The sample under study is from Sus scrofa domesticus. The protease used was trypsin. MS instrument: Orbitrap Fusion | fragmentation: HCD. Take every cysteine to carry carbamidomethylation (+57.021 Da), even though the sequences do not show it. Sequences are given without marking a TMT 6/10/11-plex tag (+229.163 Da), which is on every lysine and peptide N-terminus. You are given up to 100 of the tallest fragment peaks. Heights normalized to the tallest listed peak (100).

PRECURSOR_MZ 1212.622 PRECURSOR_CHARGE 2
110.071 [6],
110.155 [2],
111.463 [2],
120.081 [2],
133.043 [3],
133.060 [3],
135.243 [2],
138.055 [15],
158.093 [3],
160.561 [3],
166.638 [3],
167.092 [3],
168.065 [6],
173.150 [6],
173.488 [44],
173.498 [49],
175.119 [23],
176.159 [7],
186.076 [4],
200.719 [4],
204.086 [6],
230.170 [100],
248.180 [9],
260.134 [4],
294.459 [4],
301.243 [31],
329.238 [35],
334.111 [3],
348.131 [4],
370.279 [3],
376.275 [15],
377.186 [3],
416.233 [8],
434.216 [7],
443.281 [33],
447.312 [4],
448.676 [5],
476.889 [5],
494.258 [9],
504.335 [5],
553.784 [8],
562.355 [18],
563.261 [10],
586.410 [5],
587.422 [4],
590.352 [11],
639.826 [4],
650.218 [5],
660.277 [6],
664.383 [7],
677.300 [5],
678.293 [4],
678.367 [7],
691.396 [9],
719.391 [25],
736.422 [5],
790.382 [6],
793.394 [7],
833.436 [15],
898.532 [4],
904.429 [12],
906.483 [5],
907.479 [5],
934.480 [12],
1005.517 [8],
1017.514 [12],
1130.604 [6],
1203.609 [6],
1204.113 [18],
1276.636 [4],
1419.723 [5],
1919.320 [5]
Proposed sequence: VNFENTATSTILNINECVR, probability 99%
Modifications: only the fixed ones
Formula: C100[13C]4H171N28[15N]O35S
Share of listed intensity explained: 59%
Cleavages seen: 15 of 18
Observed mass: 2423.229 Da
Stretches of unproven order: T8-T10, C17-V18
Interpreted peaks: 120.08 -> Imm-F, 133.04 -> Imm-C(cam), 158.09 -> y1-NH3, 175.12 -> y1, 230.17 -> whole tag, 301.24 -> a1, 329.24 -> b1, 434.22 -> y3, 443.28 -> b2, 562.36 -> a3, 563.26 -> y4, 590.35 -> b3, 660.28 -> y5-NH3, 677.30 -> y5, 691.40 -> a4, 719.39 -> b4, 790.38 -> y6, 833.44 -> b5, 904.43 -> y7, 906.48 -> a6, 907.48 -> a6 M+1, 934.48 -> b6, 1005.52 -> b7, 1017.51 -> y8, 1130.60 -> y9, 1203.61 -> prec-H2O++, 1204.11 -> prec-NH3++, 1276.64 -> b10-H2O, 1419.72 -> y12